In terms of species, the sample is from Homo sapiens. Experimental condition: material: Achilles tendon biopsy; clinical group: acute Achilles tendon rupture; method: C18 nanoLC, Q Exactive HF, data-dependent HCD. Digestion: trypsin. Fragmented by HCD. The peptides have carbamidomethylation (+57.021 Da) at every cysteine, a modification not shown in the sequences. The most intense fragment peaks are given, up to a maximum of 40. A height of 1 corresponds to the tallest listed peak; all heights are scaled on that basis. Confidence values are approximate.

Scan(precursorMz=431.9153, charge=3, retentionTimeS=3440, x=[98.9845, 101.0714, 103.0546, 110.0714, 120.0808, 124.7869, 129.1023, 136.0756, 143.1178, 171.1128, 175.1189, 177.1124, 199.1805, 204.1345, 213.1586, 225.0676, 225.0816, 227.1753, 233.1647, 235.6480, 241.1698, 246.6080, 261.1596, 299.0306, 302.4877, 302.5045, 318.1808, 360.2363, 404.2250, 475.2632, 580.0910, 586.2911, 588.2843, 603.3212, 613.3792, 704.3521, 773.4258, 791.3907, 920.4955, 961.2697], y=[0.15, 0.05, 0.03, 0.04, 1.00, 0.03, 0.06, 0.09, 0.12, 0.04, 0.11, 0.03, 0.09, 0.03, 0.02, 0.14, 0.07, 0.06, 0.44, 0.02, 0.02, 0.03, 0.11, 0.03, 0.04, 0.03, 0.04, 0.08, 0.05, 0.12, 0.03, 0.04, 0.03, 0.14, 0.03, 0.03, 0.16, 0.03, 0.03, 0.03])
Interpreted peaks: 120.0808 (immonium F); 233.1647 (a2); 773.4258 (y7); 603.3212 (y5); 475.2632 (y4); 143.1178 (internal-GI-CO); 175.1189 (y1); 261.1596 (b2); 199.1805 (internal-LL-CO); 360.2363 (y3); 227.1753 (internal-LL); 101.0714 (immonium Q); 318.1808 (internal-LFG); 586.2911 (y5-NH3); 171.1128 (internal-GI); 920.4955 (y8)
Possible peptides: {"FLLFGIQDGKR": "firm, 99%"}
Modifications: none
Elemental formula: C61H96N16O15
Explained intensity: 71%
Source protein: Tenascin-X (TNXB, P22105)
Protein positions: 1643-1653
Organism: Homo sapiens
Stretches of unproven order: F1-L2, G5-I6, G9-K10